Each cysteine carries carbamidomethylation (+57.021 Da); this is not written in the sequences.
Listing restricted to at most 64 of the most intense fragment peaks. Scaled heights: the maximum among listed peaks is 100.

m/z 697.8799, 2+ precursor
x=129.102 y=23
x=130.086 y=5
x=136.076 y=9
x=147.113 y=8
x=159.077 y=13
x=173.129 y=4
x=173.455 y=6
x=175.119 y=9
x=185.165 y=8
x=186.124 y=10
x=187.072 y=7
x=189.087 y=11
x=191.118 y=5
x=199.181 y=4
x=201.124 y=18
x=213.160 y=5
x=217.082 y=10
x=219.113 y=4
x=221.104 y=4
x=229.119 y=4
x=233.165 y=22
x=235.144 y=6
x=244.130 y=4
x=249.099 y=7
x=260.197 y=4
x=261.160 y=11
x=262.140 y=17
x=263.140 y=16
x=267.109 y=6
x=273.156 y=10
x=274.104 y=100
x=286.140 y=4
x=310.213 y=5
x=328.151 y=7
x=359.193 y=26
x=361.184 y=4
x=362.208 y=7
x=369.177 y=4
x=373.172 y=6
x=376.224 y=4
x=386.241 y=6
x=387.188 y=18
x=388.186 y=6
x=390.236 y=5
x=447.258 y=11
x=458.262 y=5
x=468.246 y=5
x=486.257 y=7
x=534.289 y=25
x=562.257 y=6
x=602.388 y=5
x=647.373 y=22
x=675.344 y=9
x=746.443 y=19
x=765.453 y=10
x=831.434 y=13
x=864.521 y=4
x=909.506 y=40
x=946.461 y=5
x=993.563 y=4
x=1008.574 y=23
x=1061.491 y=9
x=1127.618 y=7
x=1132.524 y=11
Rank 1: TGDIVYVISGKDK
ID confidence: high, 99%
Modifications: none; Calculated mass: 1393.7453 Da; Mass error: -0.0 ppm; Explained intensity: 70%; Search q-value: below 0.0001; Source protein: Large ribosomal subunit protein uL24 (rplX, Q8RIG6); Protein's organism: Fusobacterium nucleatum; Observed mass: 1393.745 Da; Stretches of unproven order: T1-G2
Annotated peaks: 147.113: y1, 262.140: y2, 390.236: y3, 447.258: y4, 534.289: y5, 647.373: y6, 746.443: y7, 909.506: y8, 1008.574: y9, 159.077: b2, 274.104: b3, 387.188: b4, 486.257: b5, 129.102: y1-18, 130.086: y1-17, 244.130: y2-18, 369.177: b4-18, 468.246: b5-18, 359.193: a4, 458.262: a5, 173.129: internal IS-28, 185.165: internal IV-28, 186.124: internal GK, 201.124: internal IS, 213.160: internal IV, 229.119: internal DI, 235.144: internal VY-28, 263.140: internal VY, 273.156: internal SGK, 286.140: internal GDI, 362.208: internal VYV, 376.224: internal IVY, 386.241: internal ISGK, 388.186: internal SGKD, 136.076: immonium Y
Further peaks fit a co-eluting peptide: SEGEEVYAGTIIK, charge 2, m/z 698.35; its peaks: 217.082: b2, 260.197: y2, 602.388: y6, 765.453: y7, 864.521: y8, 993.563: y9

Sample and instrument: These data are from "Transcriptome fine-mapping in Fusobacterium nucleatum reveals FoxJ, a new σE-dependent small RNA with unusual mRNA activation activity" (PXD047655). The sample originates from Fusobacterium nucleatum subsp. nucleatum ATCC 23726. The sample: strain: ATCC 23726; material: cells; genome: NZ_CP028109.1. Enzyme: trypsin. Fragmentation was carried out by HCD, with Orbitrap Fusion as the instrument.